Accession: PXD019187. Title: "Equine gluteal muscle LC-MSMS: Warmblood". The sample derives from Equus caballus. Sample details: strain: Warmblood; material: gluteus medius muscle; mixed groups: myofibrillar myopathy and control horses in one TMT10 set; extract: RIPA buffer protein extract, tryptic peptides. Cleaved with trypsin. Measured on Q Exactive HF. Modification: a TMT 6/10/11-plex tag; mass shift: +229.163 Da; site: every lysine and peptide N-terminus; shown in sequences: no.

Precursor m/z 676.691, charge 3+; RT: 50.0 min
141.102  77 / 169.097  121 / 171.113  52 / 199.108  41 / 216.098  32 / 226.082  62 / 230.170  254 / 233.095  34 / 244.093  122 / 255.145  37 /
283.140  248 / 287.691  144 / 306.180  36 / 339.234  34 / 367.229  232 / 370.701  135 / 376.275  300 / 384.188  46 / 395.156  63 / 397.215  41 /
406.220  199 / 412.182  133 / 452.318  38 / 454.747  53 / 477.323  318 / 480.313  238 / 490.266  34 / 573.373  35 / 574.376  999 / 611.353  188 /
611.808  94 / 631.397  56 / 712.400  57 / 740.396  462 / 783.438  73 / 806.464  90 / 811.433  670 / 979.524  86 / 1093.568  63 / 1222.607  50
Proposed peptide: HLMEAPANEMTPTK, probability 0.99
Modifications: only the fixed ones | Molecular formula: C82[13C]8H148N20[15N]2O26S2 | Calculated monoisotopic mass: 2027.0586 Da | Intensity explained: 96% | Bonds covered: 12 of 13 | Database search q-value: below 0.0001
Annotated peaks: internal AP-CO 141.102, internal AP 169.097, internal TP-CO 171.113, internal TP 199.108, internal NE-CO 216.098, internal NE-H2O 226.082, tag ion 230.170, internal MT 233.095, internal NE 244.093, internal PAN 283.140, y3(2+) 287.691, b3(2+) 306.180, a1 339.234, b1 367.229, b4(2+) 370.701, y1 376.275, b5-H2O(2+) 397.215, b5(2+) 406.220, internal PANE 412.182, a2 452.318, b6(2+) 454.747, y2 477.323, b2 480.313, b7(2+) 490.266, y3 574.376, b3 611.353, b9(2+) 611.808, a4 712.400, b4 740.396, a5 783.438, y5 806.464, b5 811.433, b7 979.524, b8 1093.568, b9 1222.607